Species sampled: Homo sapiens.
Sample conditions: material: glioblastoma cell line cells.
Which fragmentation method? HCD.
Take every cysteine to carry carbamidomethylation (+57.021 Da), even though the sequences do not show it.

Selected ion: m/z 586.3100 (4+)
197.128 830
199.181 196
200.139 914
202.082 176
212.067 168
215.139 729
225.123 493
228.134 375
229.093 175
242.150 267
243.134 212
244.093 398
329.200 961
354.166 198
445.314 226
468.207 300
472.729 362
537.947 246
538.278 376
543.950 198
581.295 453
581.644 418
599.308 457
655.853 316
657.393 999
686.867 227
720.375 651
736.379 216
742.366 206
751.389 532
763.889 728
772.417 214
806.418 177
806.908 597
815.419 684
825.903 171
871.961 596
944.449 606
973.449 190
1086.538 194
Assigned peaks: 657.393 [y6]; 329.200 [y6(2+)]; 200.139 [NI-28 internal]; 215.139 [a2]; 815.419 [y14(2+)]; 806.908 [y14-17(2+)]; 871.961 [y15(2+)]; 751.389 [y13(2+)]; 225.123 [b2-18]; 599.308 [b5]; 581.295 [b5-18]; 581.644 [y15(3+)]; 244.093 [EN internal]; 228.134 [NI internal]; 468.207 [b4-18]; 242.150 [IQ internal]; 686.867 [y12(2+)]; 445.314 [y4]; 772.417 [y7]; 243.134 [b2]; 354.166 [b3-18]; 543.950 [y14(3+)]; 806.418 [y14-18(2+)]
Suggested sequence: ELENIIQETEKELDPDGLKK picked at isotope +1 - 0.90
Mods: none
Calculated monoisotopic mass: 2340.2060 Da
Cleavages seen: 8 of 19
Order not fixed by the main ion series: E1-L2, E3-I5, T9-L13, P15-D16, G17-K20